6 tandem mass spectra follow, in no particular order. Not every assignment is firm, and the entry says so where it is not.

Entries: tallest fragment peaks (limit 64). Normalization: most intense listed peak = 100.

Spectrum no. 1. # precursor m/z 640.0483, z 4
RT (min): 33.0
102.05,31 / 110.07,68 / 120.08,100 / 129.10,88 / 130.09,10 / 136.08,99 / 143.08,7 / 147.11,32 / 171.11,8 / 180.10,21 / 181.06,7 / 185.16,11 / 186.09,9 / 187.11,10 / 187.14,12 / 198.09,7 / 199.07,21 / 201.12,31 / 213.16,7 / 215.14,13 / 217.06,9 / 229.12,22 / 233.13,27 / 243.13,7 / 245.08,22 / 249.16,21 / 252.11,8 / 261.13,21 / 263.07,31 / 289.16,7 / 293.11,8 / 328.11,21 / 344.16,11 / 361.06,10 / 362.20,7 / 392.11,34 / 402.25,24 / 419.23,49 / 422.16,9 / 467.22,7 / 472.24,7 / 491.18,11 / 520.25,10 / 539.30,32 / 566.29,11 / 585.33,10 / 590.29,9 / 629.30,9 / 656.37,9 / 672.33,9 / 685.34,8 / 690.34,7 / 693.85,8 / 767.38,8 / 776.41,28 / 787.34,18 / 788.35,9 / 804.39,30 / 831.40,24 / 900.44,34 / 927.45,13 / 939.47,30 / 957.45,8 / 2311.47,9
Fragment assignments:
289.16	y2
402.25	y3
539.30	y4
629.30	y11++
831.40	y14++
263.07	b2
392.11	b3
491.18	b4
199.07	b2-CH4SO
328.11	b3-CH4SO
422.16	int(YEE)
102.05	imm E
110.07	imm H
120.08	imm F
136.08	imm Y
Ranked matches:
* M[Oxidation]DEVIYEEFKGTGNM[Oxidation]ELHLNR [90%]
PTMs: oxidation on M1 and oxidation on M15
Error: +0.6 ppm
Matched intensity: 40%
Cleavages seen: 8 of 20
Source protein: Transcription termination factor Rho (rho, Q9KV50)

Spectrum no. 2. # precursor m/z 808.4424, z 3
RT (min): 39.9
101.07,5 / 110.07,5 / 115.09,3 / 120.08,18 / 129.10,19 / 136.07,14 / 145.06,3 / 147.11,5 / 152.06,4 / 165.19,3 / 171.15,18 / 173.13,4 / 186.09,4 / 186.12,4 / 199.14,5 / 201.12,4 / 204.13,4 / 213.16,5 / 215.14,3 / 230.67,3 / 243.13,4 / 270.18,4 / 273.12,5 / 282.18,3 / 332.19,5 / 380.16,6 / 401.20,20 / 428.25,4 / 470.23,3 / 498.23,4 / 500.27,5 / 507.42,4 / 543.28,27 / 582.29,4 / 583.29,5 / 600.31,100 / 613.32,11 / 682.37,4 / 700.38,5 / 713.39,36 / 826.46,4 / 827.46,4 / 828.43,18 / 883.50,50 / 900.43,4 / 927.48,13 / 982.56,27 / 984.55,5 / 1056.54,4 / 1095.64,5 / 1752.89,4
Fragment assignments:
147.11	y1
204.13	y2
332.19	y4
543.28	y6
600.31	y7
713.39	y8
826.46	y9
883.50	y10
982.56	y11
1095.64	y12
199.14	b2
401.20	b4
500.27	b5
700.38	b7
828.43	b8
1056.54	b10
129.10	y1-H2O
186.12	y2-H2O
682.37	b7-H2O
171.15	a2
145.06	int(SG)
173.13	int(SL-CO)
186.09	int(GQ)
201.12	int(SL)
213.16	int(IV)
270.18	int(IVG)
273.12	int(SGQ)
428.25	int(VSLQ)
101.07	imm Q
Ranked matches:
* VVSDVSLQVESGQIVGLLGPNGAGK [99%]
PTMs: none
Error: -0.6 ppm
Matched intensity: 76%
Cleavages seen: 16 of 24
Source protein: Lipopolysaccharide export system ATP-binding protein LptB (VC_2528, H9L4Q7)

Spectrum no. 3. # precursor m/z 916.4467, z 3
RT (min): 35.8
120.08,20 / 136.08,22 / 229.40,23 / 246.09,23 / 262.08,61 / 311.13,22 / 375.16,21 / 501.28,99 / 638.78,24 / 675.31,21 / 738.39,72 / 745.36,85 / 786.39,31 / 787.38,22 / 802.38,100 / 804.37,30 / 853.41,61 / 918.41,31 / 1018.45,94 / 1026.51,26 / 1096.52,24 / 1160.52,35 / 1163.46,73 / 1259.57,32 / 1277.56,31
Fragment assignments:
501.28	y4
745.36	y6
802.38	y7
1018.45	y9
1160.52	y11
262.08	b2
375.16	b3
675.31	b7
1163.46	b12
738.39	y7-CH4SO
853.41	y8-CH4SO
1096.52	y11-CH4SO
Ranked matches:
* NM[Oxidation]ITGAAQMDGGILVVAATDGPM[Oxidation]PQTR [85%]
PTMs: oxidation on M2 and oxidation on M23
Error: +3.4 ppm
Matched intensity: 69%
Cleavages seen: 9 of 26
Source protein: Elongation factor Tu-B (tufB, Q9KUZ6)

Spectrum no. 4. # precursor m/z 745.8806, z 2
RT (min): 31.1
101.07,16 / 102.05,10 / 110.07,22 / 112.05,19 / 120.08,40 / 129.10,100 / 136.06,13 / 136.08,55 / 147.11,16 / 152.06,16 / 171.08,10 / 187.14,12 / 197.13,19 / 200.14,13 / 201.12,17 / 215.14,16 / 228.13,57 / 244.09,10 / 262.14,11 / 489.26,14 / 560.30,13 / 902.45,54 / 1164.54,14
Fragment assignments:
147.11	y1
262.14	y2
489.26	y4
560.30	y5
902.45	y9
215.14	b2
129.10	y1-H2O
197.13	b2-H2O
187.14	a2
102.05	imm E
Ranked matches:
* ITLNM[Oxidation]GVGEAINDK [90%]
PTMs: oxidation on M5
Error: +1.3 ppm
Matched intensity: 47%
Cleavages seen: 6 of 13
Source protein: Large ribosomal subunit protein uL5 (rplE, Q9KNZ6)

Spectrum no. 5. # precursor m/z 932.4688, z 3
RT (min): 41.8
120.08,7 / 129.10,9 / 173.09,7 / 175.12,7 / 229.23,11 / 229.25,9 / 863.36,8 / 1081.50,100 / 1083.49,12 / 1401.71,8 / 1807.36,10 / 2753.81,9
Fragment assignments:
175.12	y1
1081.50	y9
173.09	b2
863.36	b8
120.08	imm F
Ranked matches:
* TAEDFLGEPVTAAVITVPAYFNDAQR [60%]

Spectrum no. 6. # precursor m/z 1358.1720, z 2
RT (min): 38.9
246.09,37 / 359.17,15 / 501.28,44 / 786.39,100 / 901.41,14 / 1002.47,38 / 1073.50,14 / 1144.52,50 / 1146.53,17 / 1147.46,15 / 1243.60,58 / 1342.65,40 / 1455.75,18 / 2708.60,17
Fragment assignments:
501.28	y4
786.39	y7
901.41	y8
1002.47	y9
1073.50	y10
1144.52	y11
1243.60	y12
1342.65	y13
1455.75	y14
246.09	b2
359.17	b3
1147.46	b12
Ranked matches:
* NMITGAAQMDGGILVVAATDGPMPQTR [90%]
PTMs: none
Error: +3.8 ppm
Matched intensity: 93%
Cleavages seen: 12 of 26
Source protein: Elongation factor Tu-B (tufB, Q9KUZ6)

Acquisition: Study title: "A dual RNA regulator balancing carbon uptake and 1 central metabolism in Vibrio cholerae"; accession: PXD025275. Material from Vibrio cholerae O1 biovar El Tor str. N16961 was analysed. Proteins were cut into peptides with trypsin. These are HCD spectra acquired on Q Exactive Plus.